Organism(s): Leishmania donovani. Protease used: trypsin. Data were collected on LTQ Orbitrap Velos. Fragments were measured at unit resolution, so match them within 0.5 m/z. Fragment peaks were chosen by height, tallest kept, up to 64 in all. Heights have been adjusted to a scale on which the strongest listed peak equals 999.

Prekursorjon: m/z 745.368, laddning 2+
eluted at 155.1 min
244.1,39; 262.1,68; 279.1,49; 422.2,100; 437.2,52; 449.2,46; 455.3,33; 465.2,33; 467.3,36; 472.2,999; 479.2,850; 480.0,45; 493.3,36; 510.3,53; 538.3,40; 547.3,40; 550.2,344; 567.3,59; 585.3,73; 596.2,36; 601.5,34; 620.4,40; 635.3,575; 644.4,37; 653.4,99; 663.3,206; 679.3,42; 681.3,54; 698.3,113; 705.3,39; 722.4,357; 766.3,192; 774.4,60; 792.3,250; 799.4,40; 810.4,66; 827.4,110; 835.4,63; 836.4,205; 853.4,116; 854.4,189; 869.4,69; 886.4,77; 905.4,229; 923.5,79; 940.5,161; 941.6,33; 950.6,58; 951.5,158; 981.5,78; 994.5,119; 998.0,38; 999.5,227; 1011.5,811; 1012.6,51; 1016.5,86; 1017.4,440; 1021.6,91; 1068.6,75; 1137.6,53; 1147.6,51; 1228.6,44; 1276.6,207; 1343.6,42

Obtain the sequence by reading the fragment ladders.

With m/z 745.368 and charge 2+, the precursor has a neutral mass of 1488.721 Da.

With water plus a proton (19.018) as the starting point, the y ladder from the C-terminus reads:
y2 262.1: +243.1 = a gap that may be D + K/Q, or E + N, or G + W, or R + S (this step gives no order)
y3 422.2: +160.1 = C(+57.02)
y4 479.2: +57.0 = G
y5 550.2: +71.0 = A
y6 663.3: +113.1 = L/I
y7 792.3: +129.0 = E
y8 905.4: +113.1 = L/I
y10 1147.6: +242.2 = a gap that may be E + L/I, or K/Q + N (this step gives no order)
y11 1276.6: +129.0 = E
How far from the last y ion to MH+? 213.1 = a gap that may be G + R, or N + V (this step gives no order)

Here is the b series, read from the N-terminus and starting from a proton (1.007):
b ion 472.2: +471.2 = an open gap
b ion 585.3: +113.1 = L/I
b ion 698.3: +113.0 = L/I
b ion 827.4: +129.1 = E
b ion 940.5: +113.1 = L/I
b ion 1011.5: +71.0 = A
b ion 1068.6: +57.1 = G
b ion 1228.6: +160.0 = C(+57.02)
b ion 1343.6: +115.0 = D
From the end of the b ladder to the whole peptide (MH+, less water): 128.1 = K/Q

Given the precursor mass, the b ion at 472.2 and the y ion at 1147.6 break bonds that are 129.1 apart: E

So far the sequence reads [213.1 Da]EELLELAGC[Carbamidomethyl]D(K/Q), with masses in place of the unread parts. I and L are not distinguished.

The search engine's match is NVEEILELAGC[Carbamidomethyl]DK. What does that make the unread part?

213.1 Da is NV, whose residues add up to 213.111.
The peptide's calculated mass is 1488.713 Da.

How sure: confident, 99%
Fragment ions:
* 262.1 = y2
* 422.2 = y3
* 479.2 = y4
* 550.2 = y5
* 663.3 = y6
* 792.3 = y7
* 905.4 = y8
* 1147.6 = y10
* 1276.6 = y11
* 472.2 = b4
* 585.3 = b5
* 698.3 = b6
* 827.4 = b7
* 940.5 = b8
* 1011.5 = b9
* 1068.6 = b10
* 1228.6 = b11
* 1343.6 = b12
* 244.1 = y2-H2O
* 774.4 = y7-H2O
* 455.3 = b4-NH3
* 567.3 = b5-H2O
* 681.3 = b6-NH3
* 810.4 = b7-NH3
* 923.5 = b8-NH3
* 994.5 = b9-NH3
* 799.4 = a7
* 480.0 = y4 isotope
* 941.6 = b8 isotope
* 1012.6 = b9 isotope